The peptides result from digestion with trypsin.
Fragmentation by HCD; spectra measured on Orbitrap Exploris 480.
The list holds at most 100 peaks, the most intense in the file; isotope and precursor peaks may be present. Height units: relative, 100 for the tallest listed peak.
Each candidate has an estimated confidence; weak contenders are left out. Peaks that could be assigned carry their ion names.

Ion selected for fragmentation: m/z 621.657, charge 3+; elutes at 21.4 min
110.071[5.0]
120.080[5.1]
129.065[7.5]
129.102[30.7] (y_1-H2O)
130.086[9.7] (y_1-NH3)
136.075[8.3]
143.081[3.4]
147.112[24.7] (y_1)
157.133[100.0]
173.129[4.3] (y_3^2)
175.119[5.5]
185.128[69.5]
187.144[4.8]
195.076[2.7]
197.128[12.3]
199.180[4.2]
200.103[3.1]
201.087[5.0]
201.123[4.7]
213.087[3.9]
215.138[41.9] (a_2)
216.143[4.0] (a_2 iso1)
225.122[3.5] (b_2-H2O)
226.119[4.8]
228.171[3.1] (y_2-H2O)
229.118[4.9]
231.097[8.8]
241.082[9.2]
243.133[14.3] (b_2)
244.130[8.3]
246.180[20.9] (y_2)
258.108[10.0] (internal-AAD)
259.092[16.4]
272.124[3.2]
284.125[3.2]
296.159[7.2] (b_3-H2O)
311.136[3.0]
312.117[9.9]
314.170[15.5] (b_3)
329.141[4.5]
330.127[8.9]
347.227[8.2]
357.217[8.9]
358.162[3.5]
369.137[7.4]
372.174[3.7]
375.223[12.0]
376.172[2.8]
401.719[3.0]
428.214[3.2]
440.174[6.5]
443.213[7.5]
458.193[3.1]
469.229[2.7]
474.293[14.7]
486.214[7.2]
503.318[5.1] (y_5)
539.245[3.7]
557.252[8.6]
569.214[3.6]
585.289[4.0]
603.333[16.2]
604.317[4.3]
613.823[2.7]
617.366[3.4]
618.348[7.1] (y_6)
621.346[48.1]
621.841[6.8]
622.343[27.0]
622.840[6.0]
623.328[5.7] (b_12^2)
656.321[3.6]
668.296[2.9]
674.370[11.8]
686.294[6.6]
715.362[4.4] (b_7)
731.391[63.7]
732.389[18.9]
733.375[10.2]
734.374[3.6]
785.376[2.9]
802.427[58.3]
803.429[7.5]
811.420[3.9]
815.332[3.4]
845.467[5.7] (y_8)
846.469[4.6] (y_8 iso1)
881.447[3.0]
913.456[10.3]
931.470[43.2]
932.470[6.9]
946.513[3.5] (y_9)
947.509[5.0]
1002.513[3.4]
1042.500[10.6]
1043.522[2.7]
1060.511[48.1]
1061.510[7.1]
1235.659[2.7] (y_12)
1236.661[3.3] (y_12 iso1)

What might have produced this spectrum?
EIAADKSTTTLNDGTVVK - probable, 90%

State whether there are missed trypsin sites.
Yes; the enzyme missed 1, after K6.

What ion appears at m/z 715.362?
The peak at m/z 715.362 belongs to b_7, i.e. the first 7 residues (EIAADKS), charge 1+.